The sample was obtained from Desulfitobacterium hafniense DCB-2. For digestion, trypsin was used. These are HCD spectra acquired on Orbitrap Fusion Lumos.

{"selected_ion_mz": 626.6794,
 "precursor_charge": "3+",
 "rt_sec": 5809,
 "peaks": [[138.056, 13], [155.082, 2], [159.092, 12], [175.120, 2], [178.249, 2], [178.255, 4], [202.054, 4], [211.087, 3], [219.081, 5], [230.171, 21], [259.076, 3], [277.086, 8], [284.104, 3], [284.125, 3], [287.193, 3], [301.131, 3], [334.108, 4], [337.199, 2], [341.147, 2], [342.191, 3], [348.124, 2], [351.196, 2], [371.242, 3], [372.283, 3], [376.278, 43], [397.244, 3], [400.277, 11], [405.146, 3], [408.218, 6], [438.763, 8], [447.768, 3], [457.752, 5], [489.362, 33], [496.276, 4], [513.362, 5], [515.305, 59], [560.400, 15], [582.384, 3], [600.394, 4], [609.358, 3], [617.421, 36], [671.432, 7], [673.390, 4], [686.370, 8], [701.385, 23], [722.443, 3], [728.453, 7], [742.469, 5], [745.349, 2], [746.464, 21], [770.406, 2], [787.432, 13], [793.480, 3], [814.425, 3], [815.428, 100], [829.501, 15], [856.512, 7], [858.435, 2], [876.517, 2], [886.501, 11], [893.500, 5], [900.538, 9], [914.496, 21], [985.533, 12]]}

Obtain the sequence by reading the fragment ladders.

A precursor at m/z 626.6794 with charge 3+ means a neutral mass of 1877.016 Da.

Beginning at water plus a proton (19.018), read the y ions from the C-terminus:
y1 376.278: +357.260 = K(+229.16)
y2 489.362: +113.084 = L/I
y3 560.400: +71.038 = A
y4 617.421: +57.021 = G
y5 746.464: +129.043 = E
y6 893.500: +147.036 = M(+15.99)
Delta (MH+ - last y): 984.52 = a gap of unknown composition

b series | from N-terminus | start H+ (1.007):
b1 287.193: +286.186 = G with the terminal +229.16
b2 400.277: +113.084 = L/I
b3 515.305: +115.028 = D
b4 701.385: +186.080 = W
b5 815.428: +114.043 = N
b6 914.496: +99.068 = V
b7 985.533: +71.037 = A

The matching peptide is [TMT6plex]-GLDWNVAM[Oxidation]EGALK[TMT6plex]; 1877.012 Da is its calculated mass. Note that the steps do not separate L from I.

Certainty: near certain
Labelled peaks:
159.092	Imm-W
219.081	int(AM[Oxidation])
230.171	tag ion
259.076	int(M[Oxidation]E-18)
277.086	int(M[Oxidation]E)
287.193	b1
301.131	int(WN)
334.108	int(M[Oxidation]EG)
348.124	int(AM[Oxidation]E)
372.283	a2
376.278	y1
400.277	b2
405.146	int(AM[Oxidation]EG)
489.362	y2
515.305	b3
560.400	y3
600.394	y4-17
617.421	y4
673.390	a4
701.385	b4
728.453	y5-18
746.464	y5
787.432	a5
815.428	b5
829.501	y6-64
886.501	a6
893.500	y6
900.538	y7-64
914.496	b6
985.533	b7